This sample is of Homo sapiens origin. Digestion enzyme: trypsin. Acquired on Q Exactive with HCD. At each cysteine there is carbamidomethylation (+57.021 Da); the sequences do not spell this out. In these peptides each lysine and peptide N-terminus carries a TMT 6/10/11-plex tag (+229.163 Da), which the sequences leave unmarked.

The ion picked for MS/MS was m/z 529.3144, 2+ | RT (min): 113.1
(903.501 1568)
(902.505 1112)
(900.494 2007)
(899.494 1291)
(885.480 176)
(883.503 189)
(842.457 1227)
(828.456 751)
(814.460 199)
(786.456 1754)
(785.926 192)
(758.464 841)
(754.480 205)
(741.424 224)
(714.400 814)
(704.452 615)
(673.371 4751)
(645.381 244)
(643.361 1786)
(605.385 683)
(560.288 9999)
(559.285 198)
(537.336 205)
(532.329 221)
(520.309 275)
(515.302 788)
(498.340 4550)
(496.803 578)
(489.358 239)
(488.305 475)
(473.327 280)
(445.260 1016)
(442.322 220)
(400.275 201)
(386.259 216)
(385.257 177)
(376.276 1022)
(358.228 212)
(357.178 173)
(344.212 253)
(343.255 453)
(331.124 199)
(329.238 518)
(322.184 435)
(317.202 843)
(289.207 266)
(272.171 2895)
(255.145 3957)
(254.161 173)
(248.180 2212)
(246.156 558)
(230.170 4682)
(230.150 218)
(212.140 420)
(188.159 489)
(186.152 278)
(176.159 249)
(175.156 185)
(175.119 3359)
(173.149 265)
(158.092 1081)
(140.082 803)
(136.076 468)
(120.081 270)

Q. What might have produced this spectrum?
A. SQDLIPR - high, 99%

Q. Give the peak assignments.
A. 175.119 -> y1, 272.171 -> y2, 385.257 -> y3, 498.340 -> y4, 741.424 -> y6, 317.202 -> b1, 445.260 -> b2, 560.288 -> b3, 673.371 -> b4, 786.456 -> b5, 883.503 -> b6, 158.092 -> y1-17, 254.161 -> y2-18, 255.145 -> y2-17, 289.207 -> a1, 645.381 -> a4, 758.464 -> a5, 520.309 -> precursor-18^2, 357.178 -> internal-QDL, 230.170 -> whole tag

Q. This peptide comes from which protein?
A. AP-5 complex subunit zeta-1 (AP5Z1, O43299), residues 712 to 718.

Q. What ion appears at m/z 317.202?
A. Peak m/z 317.202 -> b1: the first residue (S), charge 1+.

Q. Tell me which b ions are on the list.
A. b1, b2, b3, b4, b5 and b6.

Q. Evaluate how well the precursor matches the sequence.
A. Theoretical m/z 529.3138; mass error +1.1 ppm.